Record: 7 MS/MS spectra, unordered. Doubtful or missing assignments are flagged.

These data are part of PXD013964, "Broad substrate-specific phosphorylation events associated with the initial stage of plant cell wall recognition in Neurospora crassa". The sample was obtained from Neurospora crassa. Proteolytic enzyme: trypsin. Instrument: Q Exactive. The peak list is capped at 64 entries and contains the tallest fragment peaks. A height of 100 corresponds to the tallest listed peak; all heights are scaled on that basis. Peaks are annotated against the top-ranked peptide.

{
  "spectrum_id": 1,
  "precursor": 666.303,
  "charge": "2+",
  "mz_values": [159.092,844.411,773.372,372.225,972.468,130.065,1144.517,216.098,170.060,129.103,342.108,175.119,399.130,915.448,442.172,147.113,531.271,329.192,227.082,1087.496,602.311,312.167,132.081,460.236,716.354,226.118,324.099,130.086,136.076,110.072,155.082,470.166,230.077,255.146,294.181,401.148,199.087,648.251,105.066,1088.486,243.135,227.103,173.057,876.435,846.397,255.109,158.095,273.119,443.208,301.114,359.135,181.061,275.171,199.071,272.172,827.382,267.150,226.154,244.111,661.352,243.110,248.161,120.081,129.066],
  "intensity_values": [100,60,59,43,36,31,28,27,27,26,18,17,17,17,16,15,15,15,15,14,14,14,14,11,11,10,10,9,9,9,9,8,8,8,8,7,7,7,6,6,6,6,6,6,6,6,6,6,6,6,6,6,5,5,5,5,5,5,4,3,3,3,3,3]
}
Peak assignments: 129.066 (internal GA), 155.082 (internal GP), 158.095 (y1-NH3), 159.092 (imm W), 173.057 (internal GD), 175.119 (y1), 230.077 (internal GDG), 243.110 (internal AGN), 244.111 (b2), 255.146 (y2-NH3), 272.172 (y2), 301.114 (internal GDGA), 312.167 (y3-NH3), 329.192 (y3), 359.135 (b3), 443.208 (y4-NH3), 460.236 (y4), 531.271 (y5), 602.311 (y6), 716.354 (y7), 773.372 (y8), 827.382 (y9-NH3), 844.411 (y9), 915.448 (y10), 972.468 (y11), 1087.496 (y12), 1144.517 (y13)
Shortlist:
- WGDGAAGNAAMGPR selected as M+1: 99%
Modified residues: none | Theoretical neutral mass: 1329.5884 Da | From protein: Arsenite resistance protein Ars2 (NCU02800, Q7SEL2) | Neutral mass: 1330.591 Da (M+1 peak)

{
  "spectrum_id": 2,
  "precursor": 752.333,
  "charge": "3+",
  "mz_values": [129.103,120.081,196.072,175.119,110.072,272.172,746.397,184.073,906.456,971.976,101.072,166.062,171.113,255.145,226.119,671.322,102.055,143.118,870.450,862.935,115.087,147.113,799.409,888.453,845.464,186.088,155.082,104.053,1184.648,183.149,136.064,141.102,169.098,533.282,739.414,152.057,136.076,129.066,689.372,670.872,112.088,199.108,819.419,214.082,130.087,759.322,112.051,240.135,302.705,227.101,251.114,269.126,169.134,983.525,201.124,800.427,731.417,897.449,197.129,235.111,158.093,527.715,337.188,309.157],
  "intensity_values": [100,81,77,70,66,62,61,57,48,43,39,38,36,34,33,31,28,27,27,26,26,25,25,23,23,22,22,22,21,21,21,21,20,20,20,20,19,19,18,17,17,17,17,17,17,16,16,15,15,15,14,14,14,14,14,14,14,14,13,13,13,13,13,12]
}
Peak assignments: 102.055 (imm E), 104.053 (imm M), 110.072 (imm H), 112.088 (imm R-NH3), 120.081 (imm F), 158.093 (y1-NH3), 175.119 (y1), 214.082 (b3-H3PO4), 255.145 (y2-NH3), 272.172 (y2), 533.282 (y4), 670.872 (y12(2+)), 689.372 (y6), 739.414 (y13(2+)), 746.397 (y7), 819.419 (y14(2+)), 845.464 (y8), 862.935 (y15(2+)), 897.449 (y16-H2O(2+)), 906.456 (y16(2+)), 971.976 (y17(2+)), 1184.648 (y11)
Shortlist:
- GS(+79.97)SMSSC(+57.02)HRPELVGGVFNPR selected as M+1: 50%
- GSS(+79.97)MSSC(+57.02)HRPELVGGVFNPR selected as M+1: 50%
From protein: Potassium transporter hak-1 (hak-1, Q1K927) | Neutral mass: 2253.977 Da (M+1 peak)

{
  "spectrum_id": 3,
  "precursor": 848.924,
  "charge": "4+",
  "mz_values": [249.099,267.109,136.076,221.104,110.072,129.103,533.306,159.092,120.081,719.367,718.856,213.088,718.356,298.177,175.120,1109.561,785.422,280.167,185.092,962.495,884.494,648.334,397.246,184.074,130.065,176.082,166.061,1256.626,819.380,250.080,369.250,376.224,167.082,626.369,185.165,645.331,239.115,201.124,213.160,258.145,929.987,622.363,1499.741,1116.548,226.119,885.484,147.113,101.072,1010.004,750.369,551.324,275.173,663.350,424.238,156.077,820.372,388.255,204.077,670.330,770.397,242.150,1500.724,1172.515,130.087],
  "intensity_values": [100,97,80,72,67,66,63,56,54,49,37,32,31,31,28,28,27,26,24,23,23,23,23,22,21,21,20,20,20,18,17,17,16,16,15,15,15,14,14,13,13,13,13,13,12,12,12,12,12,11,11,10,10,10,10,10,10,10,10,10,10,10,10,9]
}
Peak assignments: 101.072 (imm Q), 110.072 (imm H), 129.103 (y1-H2O), 130.087 (y1-NH3), 136.076 (imm Y), 147.113 (y1), 185.165 (a2), 213.160 (b2), 258.145 (y2-NH3), 275.173 (y2), 280.167 (internal SPL-H2O), 298.177 (internal SPL), 376.224 (b3), 388.255 (y3), 533.306 (y4-H2O), 551.324 (y4), 622.363 (y5), 626.369 (b5), 785.422 (y6), 884.494 (y7), 929.987 (b17(2+)), 1010.004 (b18(2+)), 1499.741 (y26-NH3(2+))
Shortlist:
- LVYIHPSSPLAHLSVDEC(+57.02)PDYIVYAYLQK selected as M+2: 90%
Modified residues: carbamidomethylation on C18 | Theoretical neutral mass: 3389.7006 Da | From protein: RNA helicase (NCU03808, Q1K7G4) | Neutral mass: 3391.667 Da (M+2 peak)

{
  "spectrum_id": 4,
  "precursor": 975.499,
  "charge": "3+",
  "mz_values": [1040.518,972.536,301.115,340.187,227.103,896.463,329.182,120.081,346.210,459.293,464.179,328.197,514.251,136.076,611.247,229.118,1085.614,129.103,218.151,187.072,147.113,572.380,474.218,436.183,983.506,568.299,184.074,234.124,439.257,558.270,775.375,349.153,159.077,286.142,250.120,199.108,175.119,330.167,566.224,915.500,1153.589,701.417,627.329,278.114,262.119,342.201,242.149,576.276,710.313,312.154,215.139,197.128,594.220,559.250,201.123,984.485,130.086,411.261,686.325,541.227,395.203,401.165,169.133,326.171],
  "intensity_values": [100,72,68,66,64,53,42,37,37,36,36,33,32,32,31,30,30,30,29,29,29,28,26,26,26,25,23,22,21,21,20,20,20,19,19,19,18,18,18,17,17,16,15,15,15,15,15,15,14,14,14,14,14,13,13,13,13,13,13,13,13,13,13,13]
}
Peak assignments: 120.081 (imm F), 136.076 (imm Y), 175.119 (y1), 234.124 (a2), 262.119 (b2), 312.154 (internal LDT-H2O), 326.171 (internal VPE), 330.167 (internal LDT), 340.187 (internal PEL), 342.201 (internal ELV), 349.153 (b3), 395.203 (y3), 439.257 (internal PELV), 558.270 (y4), 559.250 (b5-NH3), 568.299 (y10-H2O(2+)), 576.276 (b5), 686.325 (y5), 896.463 (y7), 983.506 (y8), 984.485 (b9-H2O), 1040.518 (y9), 1153.589 (y10)
Shortlist:
- NFSNLSPELVPEILDTIGSPLQYGYR selected as M+2: 70%
- NFSN(+0.98)LSPELVPEILDTIGSPLQYGYR selected as M+1: 15%
From protein: tRNA (uracil(54)-C(5))-methyltransferase (NCU06780, Q1K8Z0) | Neutral mass: 2923.475 Da (M+2 peak)
Looks chimeric with: DANYFVEGDASVATIDAVLGDVELIQAK, 3+, precursor 975.16. Ions: 147.113 (y1), 187.072 (b2), 218.151 (y2), 301.115 (b3), 346.210 (y3), 459.293 (y4), 464.179 (b4), 572.380 (y5), 611.247 (b5), 701.417 (y6), 710.313 (b6), 972.536 (y9), 1085.614 (y10)

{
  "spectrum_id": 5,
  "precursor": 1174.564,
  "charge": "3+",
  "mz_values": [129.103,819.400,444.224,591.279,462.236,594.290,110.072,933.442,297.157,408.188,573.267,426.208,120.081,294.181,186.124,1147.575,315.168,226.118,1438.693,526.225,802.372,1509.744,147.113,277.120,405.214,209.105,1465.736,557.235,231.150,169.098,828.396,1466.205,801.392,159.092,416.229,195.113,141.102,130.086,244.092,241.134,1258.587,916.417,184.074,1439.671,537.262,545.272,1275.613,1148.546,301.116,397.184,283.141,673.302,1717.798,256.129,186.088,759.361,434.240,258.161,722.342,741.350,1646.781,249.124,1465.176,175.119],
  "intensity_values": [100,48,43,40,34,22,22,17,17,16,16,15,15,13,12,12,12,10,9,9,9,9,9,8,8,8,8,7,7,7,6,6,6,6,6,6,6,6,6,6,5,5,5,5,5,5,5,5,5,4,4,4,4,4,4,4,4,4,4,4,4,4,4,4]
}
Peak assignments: 110.072 (imm H), 120.081 (imm F), 129.103 (y1-H2O), 130.086 (y1-NH3), 141.102 (internal PA-CO), 147.113 (y1), 159.092 (imm W), 169.098 (internal PA), 186.088 (internal QG), 186.124 (internal GK), 209.105 (internal AH), 226.118 (internal PQ), 244.092 (internal DQ), 249.124 (internal FE-CO), 256.129 (internal PAS), 277.120 (internal FE), 283.141 (internal PQG), 294.181 (y2), 297.157 (b3-H2O), 301.116 (internal GNE), 315.168 (b3), 397.184 (internal NPQG), 405.214 (y3-H2O), 434.240 (a4), 444.224 (b4-H2O), 462.236 (b4), 526.225 (internal PQGNE), 537.262 (y4), 557.235 (internal PASWD), 573.267 (b5-H2O), 591.279 (b5), 594.290 (y5), 722.342 (y6), 741.350 (b7-H2O), 759.361 (b7), 801.392 (y7-H2O), 802.372 (y7-NH3), 819.400 (y7), 828.396 (b8-H2O), 916.417 (y8-NH3), 933.442 (y8), 1147.575 (y10), 1258.587 (y11-NH3), 1275.613 (y11), 1438.693 (y12), 1509.744 (y13), 1646.781 (y14), 1717.798 (y15)
Shortlist:
- EGKFEPASWDQALTEIAHAYQTLNPQGNEFK selected as M+2: 85%
- EGKFEPASWDQ(+0.98)ALTEIAHAYQTLNPQGNEFK selected as M+1: 10%
Modified residues: none | Theoretical neutral mass: 3518.6743 Da | From protein: NADH-ubiquinone oxidoreductase 78 kDa subunit, mitochondrial (nuo78, P24918) | Neutral mass: 3520.670 Da (M+2 peak)

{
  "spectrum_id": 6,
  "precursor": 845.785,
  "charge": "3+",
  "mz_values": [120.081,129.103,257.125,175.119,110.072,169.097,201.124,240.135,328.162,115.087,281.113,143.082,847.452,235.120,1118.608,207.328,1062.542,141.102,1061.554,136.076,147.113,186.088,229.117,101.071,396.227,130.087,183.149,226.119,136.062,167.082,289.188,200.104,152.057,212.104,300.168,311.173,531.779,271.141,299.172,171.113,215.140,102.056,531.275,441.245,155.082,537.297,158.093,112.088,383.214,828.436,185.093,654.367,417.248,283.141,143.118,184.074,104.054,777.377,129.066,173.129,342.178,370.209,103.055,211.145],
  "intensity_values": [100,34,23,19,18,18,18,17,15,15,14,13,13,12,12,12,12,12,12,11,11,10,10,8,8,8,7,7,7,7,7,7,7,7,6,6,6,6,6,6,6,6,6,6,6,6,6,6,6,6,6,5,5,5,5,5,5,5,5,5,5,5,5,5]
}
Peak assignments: no assignments
Shortlist: unassigned
Neutral mass: 2534.333 Da

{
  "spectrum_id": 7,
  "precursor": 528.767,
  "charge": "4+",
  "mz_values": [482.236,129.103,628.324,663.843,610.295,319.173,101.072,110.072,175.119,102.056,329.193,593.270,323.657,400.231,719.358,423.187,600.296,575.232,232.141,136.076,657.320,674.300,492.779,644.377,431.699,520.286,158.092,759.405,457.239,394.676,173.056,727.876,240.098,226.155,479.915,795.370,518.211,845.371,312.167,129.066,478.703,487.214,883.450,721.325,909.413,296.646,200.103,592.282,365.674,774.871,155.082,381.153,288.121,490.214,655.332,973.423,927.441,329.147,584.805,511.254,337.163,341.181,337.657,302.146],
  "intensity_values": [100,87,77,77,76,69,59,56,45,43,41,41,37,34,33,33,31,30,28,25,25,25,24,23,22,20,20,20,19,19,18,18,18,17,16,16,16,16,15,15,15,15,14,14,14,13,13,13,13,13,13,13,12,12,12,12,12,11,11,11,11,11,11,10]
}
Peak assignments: 101.072 (imm Q), 102.056 (imm E), 158.092 (y1-NH3), 175.119 (y1), 232.141 (y2), 288.121 (internal ASE), 312.167 (y3-NH3), 329.147 (internal AQE), 329.193 (y3), 400.231 (y4), 457.239 (b4), 511.254 (b5-NH3), 520.286 (y9(2+)), 584.805 (y10(2+)), 628.324 (y11(2+)), 655.332 (y12-NH3(2+)), 657.320 (b6), 663.843 (y12(2+)), 719.358 (y13-NH3(2+)), 727.876 (y13(2+))
Shortlist:
- KAQEAEQASERPKEEAPGR selected as M+1: 99%
Modified residues: none | Theoretical neutral mass: 2110.0403 Da | From protein: Signal recognition particle subunit SRP68 (NCU10927, A7UWE1) | Neutral mass: 2111.039 Da (M+1 peak)